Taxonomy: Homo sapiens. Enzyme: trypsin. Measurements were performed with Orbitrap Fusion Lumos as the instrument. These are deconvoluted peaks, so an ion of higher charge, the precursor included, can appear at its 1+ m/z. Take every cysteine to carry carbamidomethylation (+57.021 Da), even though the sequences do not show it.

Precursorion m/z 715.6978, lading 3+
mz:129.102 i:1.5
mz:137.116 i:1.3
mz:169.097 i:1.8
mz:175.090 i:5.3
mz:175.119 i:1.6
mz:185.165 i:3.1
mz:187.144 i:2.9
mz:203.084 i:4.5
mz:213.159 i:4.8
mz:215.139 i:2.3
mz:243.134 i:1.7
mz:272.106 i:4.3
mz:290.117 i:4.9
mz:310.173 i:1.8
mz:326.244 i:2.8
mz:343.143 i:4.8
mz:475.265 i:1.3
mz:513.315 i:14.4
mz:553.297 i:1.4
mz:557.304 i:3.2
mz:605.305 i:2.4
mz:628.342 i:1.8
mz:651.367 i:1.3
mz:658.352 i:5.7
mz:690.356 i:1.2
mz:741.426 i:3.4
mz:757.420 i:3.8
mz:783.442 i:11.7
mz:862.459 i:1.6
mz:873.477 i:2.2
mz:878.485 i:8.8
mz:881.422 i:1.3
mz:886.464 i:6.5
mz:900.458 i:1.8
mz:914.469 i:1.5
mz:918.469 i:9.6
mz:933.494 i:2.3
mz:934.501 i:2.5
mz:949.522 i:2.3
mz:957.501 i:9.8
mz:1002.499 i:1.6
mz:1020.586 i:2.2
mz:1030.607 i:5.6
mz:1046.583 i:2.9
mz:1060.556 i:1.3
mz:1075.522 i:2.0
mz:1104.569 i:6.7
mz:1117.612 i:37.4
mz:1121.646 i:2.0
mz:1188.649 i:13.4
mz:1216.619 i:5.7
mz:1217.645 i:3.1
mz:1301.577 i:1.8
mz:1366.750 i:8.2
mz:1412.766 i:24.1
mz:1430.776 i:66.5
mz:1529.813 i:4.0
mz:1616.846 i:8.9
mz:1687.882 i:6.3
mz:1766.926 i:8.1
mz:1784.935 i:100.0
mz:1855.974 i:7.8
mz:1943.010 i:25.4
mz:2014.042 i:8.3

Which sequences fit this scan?
- MASAPASYGSTTTK(+8)PMGLLSR(+10) - 0.99

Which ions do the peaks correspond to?
169.097 = AP internal, 175.090 = a2, 203.084 = b2, 272.106 = b3-H2O, 290.117 = b3, 343.143 = b4-H2O, 783.442 = y7, 1121.646 = y10, 1366.750 = y13, 1529.813 = y14, 1616.846 = y15, 1687.882 = y16, 1766.926 = y17-H2O, 1784.935 = y17, 1855.974 = y18, 1943.010 = y19, 2014.042 = y20

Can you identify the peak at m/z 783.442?
The identity of the m/z 783.442 peak is y7: the last 7 residues (PMGLLSR), charge 1+.

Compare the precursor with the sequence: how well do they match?
Calculated m/z: 715.6981; error: -0.4 ppm.